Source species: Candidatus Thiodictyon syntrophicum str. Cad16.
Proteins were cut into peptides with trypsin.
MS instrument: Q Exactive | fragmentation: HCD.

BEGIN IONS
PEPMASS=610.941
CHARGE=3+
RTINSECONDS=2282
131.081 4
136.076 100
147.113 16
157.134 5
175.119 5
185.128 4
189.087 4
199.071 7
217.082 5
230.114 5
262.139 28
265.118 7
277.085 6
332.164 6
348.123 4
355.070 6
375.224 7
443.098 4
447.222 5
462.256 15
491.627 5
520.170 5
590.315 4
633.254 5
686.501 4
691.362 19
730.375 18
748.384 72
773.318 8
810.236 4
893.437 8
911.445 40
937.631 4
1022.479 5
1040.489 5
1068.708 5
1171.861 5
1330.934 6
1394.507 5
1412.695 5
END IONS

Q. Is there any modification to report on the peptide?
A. Yes, the following: oxidation on M3.

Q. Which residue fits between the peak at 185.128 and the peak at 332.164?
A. A residue mass of 147.035, that of methionine (M) with oxidation, matches the observed gap of 147.036.

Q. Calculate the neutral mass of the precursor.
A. Taking the proton mass 1.00728 off the m/z and then multiplying by 3 gives 1829.801 Da.

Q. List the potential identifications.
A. LAM[Oxidation]EGDASEYGTQSIDK
Match probability: 99%
Other contenders: none found

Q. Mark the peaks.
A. y1+ at 147.113; y2+ at 262.139; y3+ at 375.224; y4+ at 462.256; y5+ at 590.315; y6+ at 691.362; y7+ at 748.384; y8+ at 911.445; y9+ at 1040.489; b2+ at 185.128; b3+ at 332.164; b6+ at 633.254; y7-H2O+ at 730.375; y8-H2O+ at 893.437; y8-H2O++ at 447.222; y9-H2O+ at 1022.479; b8-H2O+ at 773.318; a2+ at 157.134; int SE-CO at 189.087; int SE-H2O at 199.071; int SE at 217.082; int TQ at 230.114; int M[Oxidation]E at 277.085; int AM[Oxidation]E at 348.123; Y immonium at 136.076

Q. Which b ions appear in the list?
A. b2, b3 and b6.

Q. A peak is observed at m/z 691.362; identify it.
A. m/z 691.362 corresponds to y6+, i.e. the last 6 residues (TQSIDK), charge 1+.

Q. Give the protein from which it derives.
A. Elongation factor Tu (tuf, A0A2K8UDK2), residues 177 to 193.